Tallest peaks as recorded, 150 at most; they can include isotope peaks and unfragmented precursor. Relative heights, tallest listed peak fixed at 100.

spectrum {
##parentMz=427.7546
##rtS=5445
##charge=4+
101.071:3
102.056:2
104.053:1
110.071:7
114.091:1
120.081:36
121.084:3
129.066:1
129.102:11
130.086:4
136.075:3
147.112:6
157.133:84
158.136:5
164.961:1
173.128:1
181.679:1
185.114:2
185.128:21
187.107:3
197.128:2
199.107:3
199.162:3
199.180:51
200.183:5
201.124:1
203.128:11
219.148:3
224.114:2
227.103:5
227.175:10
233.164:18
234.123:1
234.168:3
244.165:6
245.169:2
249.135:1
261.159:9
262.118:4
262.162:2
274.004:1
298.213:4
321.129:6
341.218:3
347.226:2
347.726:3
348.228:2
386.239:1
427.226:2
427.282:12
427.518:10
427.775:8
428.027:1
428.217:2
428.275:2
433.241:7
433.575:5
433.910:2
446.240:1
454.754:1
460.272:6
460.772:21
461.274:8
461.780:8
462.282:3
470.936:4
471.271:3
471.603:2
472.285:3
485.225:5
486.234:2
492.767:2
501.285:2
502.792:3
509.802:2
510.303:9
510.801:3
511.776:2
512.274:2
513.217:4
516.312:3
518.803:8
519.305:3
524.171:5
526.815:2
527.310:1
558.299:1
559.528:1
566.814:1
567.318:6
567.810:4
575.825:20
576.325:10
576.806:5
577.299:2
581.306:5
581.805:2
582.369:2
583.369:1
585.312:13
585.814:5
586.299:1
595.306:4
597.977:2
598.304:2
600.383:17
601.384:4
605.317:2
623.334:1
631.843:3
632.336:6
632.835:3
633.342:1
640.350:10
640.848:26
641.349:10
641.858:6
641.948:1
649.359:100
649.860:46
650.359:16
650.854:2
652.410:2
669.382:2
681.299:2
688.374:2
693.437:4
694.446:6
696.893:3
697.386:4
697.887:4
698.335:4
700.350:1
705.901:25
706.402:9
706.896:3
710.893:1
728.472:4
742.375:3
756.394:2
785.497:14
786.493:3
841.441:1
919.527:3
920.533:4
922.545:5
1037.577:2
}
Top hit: AILIFNNHGKPRLSK (0.99)
Molecular formula: C78H130N24O19 | Explained intensity: 67% | Protein: AP-3 complex subunit sigma-1 (AP3S1, Q92572) | Organism: Homo sapiens | Stretches of unproven order: A1-I2, N7-H8, P11-R12, L13-S14
What each peak is:
110.071 → immonium H
120.081 → immonium F
121.084 → immonium F 13C
129.102 → y1-H2O
130.086 → y1-NH3
147.112 → y1
157.133 → a2
158.136 → a2 13C
173.128 → int(LS-CO)
185.128 → b2
199.180 → int(IL-CO)
200.183 → int(IL-CO) 13C
201.124 → int(LS)
227.175 → int(IL)
233.164 → int(IF-CO)
234.123 → int(FN-CO)
234.168 → int(IF-CO) 13C
261.159 → int(IF)
262.118 → int(FN)
262.162 → int(IF) 13C
298.213 → b3
347.226 → y3
433.241 → y11^3
433.575 → y11^3 13C
433.910 → y11^3 13C2
470.936 → y12^3
471.271 → y12^3 13C
471.603 → y12^3 13C2
509.802 → y9-H2O^2
513.217 → int(FNNH)
518.803 → y9^2
519.305 → y9^2 13C
566.814 → y10-H2O^2
575.825 → y10^2
576.325 → y10^2 13C
582.369 → y5-H2O
600.383 → y5
601.384 → y5 13C
640.350 → y11-H2O^2
640.848 → y11-NH3^2
641.349 → y11-NH3^2 13C
649.359 → y11^2
649.860 → y11^2 13C
650.359 → y11^2 13C2
650.854 → y11^2 13C3
696.893 → y12-H2O^2
697.386 → y12-NH3^2
697.887 → y12-NH3^2 13C
705.901 → y12^2
706.402 → y12^2 13C
728.472 → y6
785.497 → y7
786.493 → y7 13C

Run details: The origin of the sample is Homo sapiens. Experimental condition: material: brain; extract: sarkosyl-insoluble fraction; method: label-free LC-MS/MS, Q Exactive Plus. The protease used was trypsin. Spectra were acquired by HCD fragmentation.